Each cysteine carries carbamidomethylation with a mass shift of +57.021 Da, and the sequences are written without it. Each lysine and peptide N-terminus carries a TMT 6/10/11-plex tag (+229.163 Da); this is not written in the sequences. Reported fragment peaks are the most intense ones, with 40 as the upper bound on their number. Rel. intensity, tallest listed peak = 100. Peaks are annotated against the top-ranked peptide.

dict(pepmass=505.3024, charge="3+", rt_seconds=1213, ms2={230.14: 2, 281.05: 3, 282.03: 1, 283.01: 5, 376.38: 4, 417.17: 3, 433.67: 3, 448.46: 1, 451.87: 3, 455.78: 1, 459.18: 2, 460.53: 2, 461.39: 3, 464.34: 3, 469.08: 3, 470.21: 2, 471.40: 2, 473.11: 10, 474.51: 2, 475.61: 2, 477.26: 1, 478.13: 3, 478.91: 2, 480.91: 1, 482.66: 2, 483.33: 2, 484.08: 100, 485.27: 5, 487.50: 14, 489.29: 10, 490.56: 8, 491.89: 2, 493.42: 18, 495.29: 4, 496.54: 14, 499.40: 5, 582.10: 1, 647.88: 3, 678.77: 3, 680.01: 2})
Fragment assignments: 473.11 [y2 or b2]
Best candidate: SRPLPNM(+15.99)PK (90%)
Mods: oxidation on M7
Molecular formula: C61[13C]8H118N16[15N]2O17S
Monoisotopic mass: 1512.8852 Da
Precursor mass error: +0.1 ppm
Share of listed intensity explained: 4%
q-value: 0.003
Organism: Homo sapiens
Residues the ladder does not order: S1-K9

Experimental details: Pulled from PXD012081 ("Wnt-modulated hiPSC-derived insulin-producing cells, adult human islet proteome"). Organism(s): Homo sapiens. Sample conditions: run type: fraction series; material: hiPSC-derived pancreatic endocrine cells and adult pancreatic islets (mixed in TMT pool); extract: basic pH reversed-phase peptide fraction. Digestion: trypsin. Measured on Orbitrap Fusion (CID). Fragments were measured at unit resolution, so match them within 0.5 m/z.